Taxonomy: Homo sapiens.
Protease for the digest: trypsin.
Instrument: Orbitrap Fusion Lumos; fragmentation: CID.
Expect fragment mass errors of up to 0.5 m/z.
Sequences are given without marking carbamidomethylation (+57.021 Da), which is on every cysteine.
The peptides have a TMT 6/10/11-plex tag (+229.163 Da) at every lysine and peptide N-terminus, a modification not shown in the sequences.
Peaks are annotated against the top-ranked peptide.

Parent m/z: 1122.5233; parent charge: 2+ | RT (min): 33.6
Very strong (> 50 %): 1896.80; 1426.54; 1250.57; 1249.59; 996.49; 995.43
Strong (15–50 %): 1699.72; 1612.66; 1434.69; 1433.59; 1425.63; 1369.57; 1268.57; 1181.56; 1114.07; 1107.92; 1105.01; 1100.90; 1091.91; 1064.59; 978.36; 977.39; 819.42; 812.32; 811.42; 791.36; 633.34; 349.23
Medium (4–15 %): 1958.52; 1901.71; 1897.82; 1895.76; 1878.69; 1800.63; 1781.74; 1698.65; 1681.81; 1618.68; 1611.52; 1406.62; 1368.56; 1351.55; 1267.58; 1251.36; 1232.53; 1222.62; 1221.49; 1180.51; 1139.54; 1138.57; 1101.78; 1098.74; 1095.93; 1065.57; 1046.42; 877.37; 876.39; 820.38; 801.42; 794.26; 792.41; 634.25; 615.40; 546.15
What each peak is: {"y3 +SSR": 349.23, "y7": 811.42, "y9 +PS": 995.43, "y11 +GQ": 1180.51, "y12 +S": 1267.58, "y13 +T": 1368.56, "y14 +G": 1425.63, "y15 +W": 1611.52, "y16 +S": 1698.65, "b4": 546.15, "b5 +S": 633.34, "b6 +W": 819.42, "b7 +G": 876.39, "b8 +T": 977.39, "b9 +S": 1064.59, "b11 +GQ": 1249.59, "b13 +PS": 1433.59, "b17": 1895.76, "y7-NH3": 794.26, "y9-NH3": 978.36, "y12-NH3": 1250.57, "y13-NH3": 1351.55, "y16-NH3": 1681.81, "y17-H2O": 1781.74, "b5-H2O": 615.40, "b6-H2O": 801.42, "b9-H2O": 1046.42, "b11-NH3": 1232.53, "b17-NH3": 1878.69, "a6": 791.36, "a11": 1221.49, "y7 13C": 812.32, "y9 13C": 996.49, "b9 13C": 1065.57}
Best candidate: GGTTSWGTSGQPSPSYDSSR - 90%
Mods: only the fixed ones; Molecular formula: C91[13C]4H143N26[15N]O36; Theoretical neutral mass: 2243.0294 Da; Mass error: +1.2 ppm; Intensity explained: 57%; Bonds covered: 9 of 19; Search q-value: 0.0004; Source protein: Transcription factor 12 (TCF12, Q99081); Measured neutral mass: 2243.032 Da; Order taken from the database: G1-T4, G10-Q11, P12-S13, P14-D17, S18-R20